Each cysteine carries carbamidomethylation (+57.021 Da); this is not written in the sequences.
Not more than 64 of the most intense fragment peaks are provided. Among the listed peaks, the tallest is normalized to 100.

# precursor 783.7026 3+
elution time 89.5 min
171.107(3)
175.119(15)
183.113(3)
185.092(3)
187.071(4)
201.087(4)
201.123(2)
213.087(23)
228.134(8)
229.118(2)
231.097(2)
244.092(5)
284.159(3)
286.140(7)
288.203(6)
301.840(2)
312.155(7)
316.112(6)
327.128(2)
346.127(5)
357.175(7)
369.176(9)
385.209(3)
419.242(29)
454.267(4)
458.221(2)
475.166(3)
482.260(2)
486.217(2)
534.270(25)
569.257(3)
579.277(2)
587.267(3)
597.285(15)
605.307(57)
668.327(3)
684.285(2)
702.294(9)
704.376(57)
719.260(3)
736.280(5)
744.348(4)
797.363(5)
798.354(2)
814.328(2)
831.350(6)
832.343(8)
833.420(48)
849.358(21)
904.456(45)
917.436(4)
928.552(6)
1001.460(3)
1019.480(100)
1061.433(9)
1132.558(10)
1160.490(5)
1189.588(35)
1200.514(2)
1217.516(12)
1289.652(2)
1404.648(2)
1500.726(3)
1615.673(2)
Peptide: INETEDFPDVGIDAEVADMIR
P(correct): 99%
Runners-up: n/a
Precursor mass error: +0.8 ppm
Matched intensity: 90%
Cleavages seen: 18 of 20
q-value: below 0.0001
Organism: Sordaria macrospora
Stretches of unproven order: I1-N2, P8-D9
Fragment ions:
* 175.119 = y1
* 288.203 = y2
* 419.242 = y3
* 534.270 = y4
* 605.307 = y5
* 704.376 = y6
* 833.420 = y7
* 904.456 = y8
* 1019.480 = y9
* 1132.558 = y10
* 1189.588 = y11
* 1500.726 = y14
* 228.134 = b2
* 357.175 = b3
* 458.221 = b4
* 587.267 = b5
* 702.294 = b6
* 849.358 = b7
* 1061.433 = b9
* 1217.516 = b11
* 1001.460 = y9-H2O
* 569.257 = b5-H2O
* 684.285 = b6-H2O
* 831.350 = b7-H2O
* 832.343 = b7-NH3
* 1200.514 = b11-NH3
* 185.092 = int. PD-CO
* 187.071 = int. DA
* 201.087 = int. AE
* 201.123 = int. ID-CO
* 213.087 = int. PD
* 229.118 = int. ID
* 231.097 = int. ET
* 244.092 = int. NE
* 286.140 = int. GID
* 312.155 = int. PDV
* 316.112 = int. DAE
* 346.127 = int. TED
* 369.176 = int. PDVG
* 385.209 = int. DVGI
* 475.166 = int. ETED
* 482.260 = int. PDVGI
* 597.285 = int. PDVGID

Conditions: Sample source (organism): Sordaria macrospora. Conditions of this sample: strain: R19027 (wild type); genotype: wild type; genome: PRJNA391581; material: mycelium; time: 7 days; medium: BMM liquid medium; method: trypsin digestion, pH 8. Digestion: trypsin.